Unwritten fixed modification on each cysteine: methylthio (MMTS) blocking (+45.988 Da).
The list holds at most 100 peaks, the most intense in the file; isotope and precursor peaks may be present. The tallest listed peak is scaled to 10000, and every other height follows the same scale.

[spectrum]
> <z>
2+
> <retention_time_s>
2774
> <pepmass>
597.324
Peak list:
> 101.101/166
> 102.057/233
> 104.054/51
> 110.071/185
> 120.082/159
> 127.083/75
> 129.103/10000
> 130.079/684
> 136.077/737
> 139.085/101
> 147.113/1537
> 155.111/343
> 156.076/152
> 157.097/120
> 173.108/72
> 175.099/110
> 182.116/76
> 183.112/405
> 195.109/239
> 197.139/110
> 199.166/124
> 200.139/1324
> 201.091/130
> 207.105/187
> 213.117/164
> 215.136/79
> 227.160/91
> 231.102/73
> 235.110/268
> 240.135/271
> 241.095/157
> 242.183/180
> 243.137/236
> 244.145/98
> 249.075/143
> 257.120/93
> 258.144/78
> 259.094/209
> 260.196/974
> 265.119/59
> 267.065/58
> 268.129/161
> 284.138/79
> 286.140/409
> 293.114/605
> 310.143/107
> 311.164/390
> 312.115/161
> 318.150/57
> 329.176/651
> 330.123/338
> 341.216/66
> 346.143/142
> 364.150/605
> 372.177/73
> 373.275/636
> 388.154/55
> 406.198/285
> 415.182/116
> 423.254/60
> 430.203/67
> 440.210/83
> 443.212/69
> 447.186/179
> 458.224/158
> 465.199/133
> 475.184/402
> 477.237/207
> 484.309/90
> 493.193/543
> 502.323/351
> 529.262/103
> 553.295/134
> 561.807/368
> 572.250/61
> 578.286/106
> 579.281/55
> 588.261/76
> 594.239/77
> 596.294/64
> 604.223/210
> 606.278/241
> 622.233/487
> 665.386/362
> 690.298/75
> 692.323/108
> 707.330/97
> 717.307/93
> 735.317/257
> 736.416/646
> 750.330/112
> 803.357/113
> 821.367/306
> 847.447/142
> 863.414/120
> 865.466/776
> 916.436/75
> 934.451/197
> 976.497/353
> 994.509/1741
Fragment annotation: 147.113 -> y1 | 260.196 -> y2 | 502.323 -> y4 | 665.386 -> y5 | 865.466 -> y7 | 994.509 -> y8 | 561.807 -> y9²⁺ | 200.139 -> b2 | 458.224 -> b4 | 529.262 -> b5 | 692.323 -> b6 | 821.367 -> b7 | 934.451 -> b8 | 129.103 -> y1-H2O | 484.309 -> y4-H2O | 976.497 -> y8-H2O | 553.295 -> y9-NH3²⁺ | 183.112 -> b2-NH3 | 440.210 -> b4-H2O | 803.357 -> b7-H2O | 916.436 -> b8-H2O | 364.150 -> internal-EAY | 406.198 -> internal-YEI | 477.237 -> internal-AYEI | 493.193 -> internal-EEAY | 136.077 -> imm. Y
Best hit: AKEEAYEILK (0.99)
PTMs: none
Calculated mass: 1192.6340 Da
Backbone bonds with an ion: 9 of 9
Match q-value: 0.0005
Protein: Probable glutathione S-transferase (LOC102600687, M0ZQ24)
Taxon: Solanum tuberosum
Neutral mass: 1192.633 Da
Order not fixed by the main ion series: none

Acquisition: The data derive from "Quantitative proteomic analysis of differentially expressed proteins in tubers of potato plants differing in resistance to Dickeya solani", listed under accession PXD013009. Organism: Solanum tuberosum. The study compares tuber proteomes of potato cultivars and diploid Solanum hybrid clones that are highly resistant or susceptible to the soft-rot bacterium Dickeya solani. Tubers were wounded and inoculated with bacteria, mock-inoculated with water, or left intact, and sampled 8 hours later for label-free proteomics. Sample details: material: tuber tissue. enzyme=trypsin. Acquisition instrument: Q Exactive.